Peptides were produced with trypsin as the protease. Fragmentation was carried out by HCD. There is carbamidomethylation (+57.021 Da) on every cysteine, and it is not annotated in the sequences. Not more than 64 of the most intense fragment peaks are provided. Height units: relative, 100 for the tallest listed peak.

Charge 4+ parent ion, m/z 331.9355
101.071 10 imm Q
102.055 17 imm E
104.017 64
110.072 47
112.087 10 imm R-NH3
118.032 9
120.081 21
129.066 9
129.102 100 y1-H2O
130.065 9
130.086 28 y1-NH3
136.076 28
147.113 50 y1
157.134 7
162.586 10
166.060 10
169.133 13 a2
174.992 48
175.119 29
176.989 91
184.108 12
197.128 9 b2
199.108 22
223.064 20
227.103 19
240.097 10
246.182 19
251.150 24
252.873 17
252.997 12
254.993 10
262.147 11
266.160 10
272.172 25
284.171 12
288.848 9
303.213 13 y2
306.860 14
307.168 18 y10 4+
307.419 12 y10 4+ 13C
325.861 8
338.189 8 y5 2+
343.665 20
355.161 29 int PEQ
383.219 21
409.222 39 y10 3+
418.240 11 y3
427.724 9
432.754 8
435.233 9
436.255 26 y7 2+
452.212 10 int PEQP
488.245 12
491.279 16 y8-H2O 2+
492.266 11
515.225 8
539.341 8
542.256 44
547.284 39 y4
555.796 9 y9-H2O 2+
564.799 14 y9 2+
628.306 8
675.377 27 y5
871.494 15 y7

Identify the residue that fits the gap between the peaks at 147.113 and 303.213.
The gap is 156.100, which matches arginine (R), residue mass 156.101.

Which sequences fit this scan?
VPEQPVKEDRK
Probability correct: 0.99
Also possible: none found